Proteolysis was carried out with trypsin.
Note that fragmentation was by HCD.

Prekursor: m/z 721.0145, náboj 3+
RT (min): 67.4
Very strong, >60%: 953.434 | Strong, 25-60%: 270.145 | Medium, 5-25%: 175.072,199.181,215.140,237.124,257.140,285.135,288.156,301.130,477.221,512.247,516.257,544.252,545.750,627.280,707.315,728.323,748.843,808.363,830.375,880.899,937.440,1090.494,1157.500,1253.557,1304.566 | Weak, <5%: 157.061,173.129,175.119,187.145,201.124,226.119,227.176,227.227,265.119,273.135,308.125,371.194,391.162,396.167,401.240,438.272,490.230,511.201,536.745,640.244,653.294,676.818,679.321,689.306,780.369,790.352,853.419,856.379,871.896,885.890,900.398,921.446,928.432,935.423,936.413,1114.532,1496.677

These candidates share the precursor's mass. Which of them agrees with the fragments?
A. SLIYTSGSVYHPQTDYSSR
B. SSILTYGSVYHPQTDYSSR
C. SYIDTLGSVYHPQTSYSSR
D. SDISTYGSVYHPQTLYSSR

The answer is SSILTYGSVYHPQTDYSSR, option B. b and y ions with a match: 14 for A, 19 for B, 2 for C and 2 for D.

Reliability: secure
Peak labels:
ion	m/z
b2-H2O+	157.061
SI-CO internal	173.129
b2+	175.072
y1+	175.119
LT-CO internal	187.145
IL-CO internal	199.181
SI internal	201.124
LT internal	215.140
PQ internal	226.119
IL internal	227.176
TY-CO internal	237.124
TY internal	265.119
b3-H2O+	270.145
YH-CO internal	273.135
b3+	288.156
YH internal	301.130
YGS internal	308.125
b4+	401.240
y8++	477.221
y4+	512.247
y9-H2O++	536.745
y9++	545.750
y5+	627.280
y11++	676.818
y6+	728.323
y13++	748.843
y14++	830.375
y7+	856.379
y15-H2O++	871.896
y15++	880.899
y16-H2O++	928.432
y8-H2O+	935.423
y8-NH3+	936.413
y16++	937.440
y8+	953.434
y9+	1090.494
y10+	1253.557
y13+	1496.677